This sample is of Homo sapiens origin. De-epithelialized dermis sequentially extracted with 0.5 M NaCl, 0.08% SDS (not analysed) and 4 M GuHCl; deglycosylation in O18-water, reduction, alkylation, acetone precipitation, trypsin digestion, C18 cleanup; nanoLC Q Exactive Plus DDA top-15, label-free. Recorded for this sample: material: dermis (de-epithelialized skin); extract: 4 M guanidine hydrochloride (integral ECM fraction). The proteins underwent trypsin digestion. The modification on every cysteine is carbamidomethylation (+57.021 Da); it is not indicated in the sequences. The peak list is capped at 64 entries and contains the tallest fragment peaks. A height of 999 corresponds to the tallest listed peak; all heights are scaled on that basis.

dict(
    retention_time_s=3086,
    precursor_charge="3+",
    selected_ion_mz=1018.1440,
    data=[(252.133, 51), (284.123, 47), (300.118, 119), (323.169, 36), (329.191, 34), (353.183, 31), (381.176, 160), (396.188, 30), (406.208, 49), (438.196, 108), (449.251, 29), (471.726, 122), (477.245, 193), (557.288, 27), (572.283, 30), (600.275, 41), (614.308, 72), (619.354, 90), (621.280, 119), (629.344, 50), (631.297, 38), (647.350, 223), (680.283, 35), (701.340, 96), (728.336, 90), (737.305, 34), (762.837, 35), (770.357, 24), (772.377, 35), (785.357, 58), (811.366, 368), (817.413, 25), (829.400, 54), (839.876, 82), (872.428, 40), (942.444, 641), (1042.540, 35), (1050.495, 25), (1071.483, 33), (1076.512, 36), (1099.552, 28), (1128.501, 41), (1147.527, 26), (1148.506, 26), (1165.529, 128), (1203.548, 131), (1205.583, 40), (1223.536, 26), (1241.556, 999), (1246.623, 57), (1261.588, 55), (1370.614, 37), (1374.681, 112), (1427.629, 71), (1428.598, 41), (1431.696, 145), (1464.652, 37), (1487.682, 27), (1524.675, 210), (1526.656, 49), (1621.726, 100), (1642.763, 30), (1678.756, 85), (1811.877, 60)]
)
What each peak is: 329.191 y3+; 557.288 y5+; 614.308 y6+; 701.340 y7+; 772.377 y8+; 829.400 y9+; 942.444 y10+; 471.726 y10++; 1071.483 y11+; 1128.501 y12+; 1241.556 y13+; 621.280 y13++; 1370.614 y14+; 1427.629 y15+; 1524.675 y16+; 762.837 y16++; 1621.726 y17+; 811.366 y17++; 1678.756 y18+; 839.876 y18++; 1203.548 y25++; 647.350 b8+; 817.413 b10+; 1042.540 b12+; 1099.552 b13+; 1246.623 b14+; 1374.681 b15+; 1431.696 b16+; 1811.877 b20+; 1223.536 y13-H2O+; 629.344 b8-H2O+; 619.354 a8+; 252.133 int. PGP; 284.123 int. PGE; 300.118 int. GEP(ox); 323.169 int. PPGA; 381.176 int. PPGE; 396.188 int. P(ox)GPQ; 406.208 int. PGPPG; 477.245 int. PGPPGA; 600.275 int. P(ox)GPQGF
Ranking:
  GLPGPPGAP(ox)GPQGFQGPPGEP(ox)GEP(ox)GASGPMGPR | 0.70
  something else | 0.30
Measured neutral mass: 3051.410 Da